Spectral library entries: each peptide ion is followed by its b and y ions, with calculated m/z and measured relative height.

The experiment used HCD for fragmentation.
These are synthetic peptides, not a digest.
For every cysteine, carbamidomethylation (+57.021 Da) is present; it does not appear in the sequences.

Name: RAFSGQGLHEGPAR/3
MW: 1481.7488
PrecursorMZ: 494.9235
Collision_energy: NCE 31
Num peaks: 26
175.119 27 y1
246.156 4 y2
324.167 11 b6++
333.670 97 y6++
343.209 10 y3
352.677 16 b7++
390.212 9 y7++
400.230 84 y4
418.722 9 y8++
462.246 10 b4
477.749 50 b9++
511.262 18 y10++
519.267 14 b5
529.273 100 y5
542.270 26 b10++
554.778 4 y11++
570.781 15 b11++
619.307 12 b12++
628.313 4 y12++
647.326 11 b6
654.826 10 b13++
663.831 10 y13++
666.332 71 y6
704.347 73 b7
817.432 76 b8
836.437 12 y8

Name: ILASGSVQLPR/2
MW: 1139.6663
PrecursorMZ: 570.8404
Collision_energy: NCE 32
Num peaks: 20
175.119 2 y1
227.175 50 b2
272.172 12 y2
298.213 8 b3
306.695 1 y5++
350.211 1 y6++
378.722 1 y7++
385.256 7 y3
422.238 2 y8++
442.266 1 b5
457.756 2 y9++
513.314 11 y4
612.383 6 y5
628.366 1 b7
699.415 8 y6
756.425 24 b8
756.436 24 y7
843.468 43 y8
914.505 100 y9
1027.589 10 y10

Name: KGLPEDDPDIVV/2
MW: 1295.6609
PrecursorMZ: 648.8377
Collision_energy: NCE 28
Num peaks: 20
118.086 6 y1
186.124 1 b2
217.155 47 y2
299.208 5 b3
330.239 1 y3
378.182 1 b7++
396.261 1 b4
426.709 1 b8++
484.222 10 b9++
525.303 1 b5
540.764 11 b10++
542.318 1 y5
590.298 6 b11++
640.330 4 b6
755.357 11 b7
852.410 1 b8
967.437 67 b9
998.468 1 y9
1080.521 100 b10
1179.589 8 b11

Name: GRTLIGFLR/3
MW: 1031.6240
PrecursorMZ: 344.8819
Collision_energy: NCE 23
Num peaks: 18
158.092 1 b3++
175.119 6 y1
214.130 1 b2
214.634 1 b4++
218.139 4 y3++
246.650 3 y4++
271.176 2 b5++
288.203 18 y2
299.687 1 b6++
303.192 2 y5++
315.178 6 b3
410.258 1 y7++
428.262 75 b4
435.271 13 y3
492.293 100 y4
541.346 10 b5
598.367 6 b6
605.377 6 y5

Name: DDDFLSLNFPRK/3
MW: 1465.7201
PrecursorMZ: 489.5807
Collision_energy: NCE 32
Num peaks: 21
147.113 10 y1
231.061 81 b2
274.171 2 y4++
303.214 3 y2
331.193 11 y5++
346.088 55 b3
387.735 25 y6++
400.267 52 y3
431.251 83 y7++
487.793 63 y8++
493.157 4 b4
547.335 43 y4
561.327 24 y9++
606.241 1 b5
618.840 16 y10++
661.378 86 y5
676.354 3 y11++
693.273 1 b6
774.462 35 y6
861.494 100 y7
974.578 19 y8

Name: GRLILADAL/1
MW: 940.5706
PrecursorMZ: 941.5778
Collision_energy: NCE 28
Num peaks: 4
214.130 4 b2
624.419 7 b6
739.446 100 b7
810.483 4 b8

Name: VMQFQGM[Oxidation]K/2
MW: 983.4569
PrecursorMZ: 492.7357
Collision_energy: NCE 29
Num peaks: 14
147.113 8 y1
231.116 41 b2
240.118 1 y4++
294.148 5 y2
313.652 1 y5++
351.170 35 y3
359.175 17 b3
377.681 10 y6++
443.202 26 y7++
479.228 18 y4
506.243 2 b4
626.297 73 y5
754.355 100 y6
885.396 42 y7